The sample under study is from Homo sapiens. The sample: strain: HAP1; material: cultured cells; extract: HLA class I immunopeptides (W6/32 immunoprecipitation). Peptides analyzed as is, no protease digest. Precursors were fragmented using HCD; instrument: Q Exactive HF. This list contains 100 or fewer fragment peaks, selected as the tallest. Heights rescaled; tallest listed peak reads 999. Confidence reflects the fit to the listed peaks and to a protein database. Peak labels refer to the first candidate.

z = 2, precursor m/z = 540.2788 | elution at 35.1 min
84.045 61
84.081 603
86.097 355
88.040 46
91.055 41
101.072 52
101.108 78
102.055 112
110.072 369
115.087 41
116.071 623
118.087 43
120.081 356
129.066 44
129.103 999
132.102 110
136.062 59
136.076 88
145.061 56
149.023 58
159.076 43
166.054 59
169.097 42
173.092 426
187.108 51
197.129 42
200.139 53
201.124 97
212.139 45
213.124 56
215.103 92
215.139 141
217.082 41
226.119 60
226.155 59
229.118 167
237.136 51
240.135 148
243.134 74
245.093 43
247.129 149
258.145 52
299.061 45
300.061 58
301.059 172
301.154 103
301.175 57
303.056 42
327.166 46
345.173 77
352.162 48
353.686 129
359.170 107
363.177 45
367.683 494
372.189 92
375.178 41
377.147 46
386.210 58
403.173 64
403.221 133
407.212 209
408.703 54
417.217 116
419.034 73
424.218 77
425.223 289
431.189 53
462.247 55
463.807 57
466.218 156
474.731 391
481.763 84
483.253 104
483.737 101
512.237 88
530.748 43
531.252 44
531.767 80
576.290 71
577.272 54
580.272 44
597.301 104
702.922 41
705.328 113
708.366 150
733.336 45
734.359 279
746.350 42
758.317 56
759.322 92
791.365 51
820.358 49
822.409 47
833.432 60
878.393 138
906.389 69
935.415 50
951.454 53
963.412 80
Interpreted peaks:
| m/z | ion |
|---|---|
| 132.102 | y1 |
| 247.129 | y2 |
| 483.253 | y4 |
| 708.366 | y6 |
| 822.409 | y7 |
| 951.454 | y8 |
| 258.145 | b2 |
| 372.189 | b3 |
| 597.301 | b5 |
| 734.359 | b6 |
| 367.683 | b6++ |
| 833.432 | b7 |
| 417.217 | b7++ |
| 474.731 | b8++ |
| 229.118 | y2-H2O |
| 240.135 | b2-H2O |
| 226.119 | b4-H2O++ |
| 580.272 | b5-NH3 |
| 359.170 | b6-NH3++ |
| 408.703 | b7-NH3++ |
| 466.218 | b8-NH3++ |
| 101.108 | a1 |
| 531.767 | precursor-NH3++ |
| 352.162 | HVD internal |
| 363.177 | PQH internal |
| 462.247 | PQHV internal |
| 577.272 | PQHVD internal |
| 84.045 | imm E-H2O |
| 84.081 | imm K-NH3 |
| 86.097 | imm L/I |
| 88.040 | imm D |
| 101.072 | imm Q |
| 102.055 | imm E |
| 110.072 | imm H |
Putative peptide: KENPQHVDI, confident
Modified residues: none
Calculated mass: 1078.5407 Da
Mass error: +2.2 ppm
Matched intensity: 41%
Species: Homo sapiens
Measured neutral mass: 1078.543 Da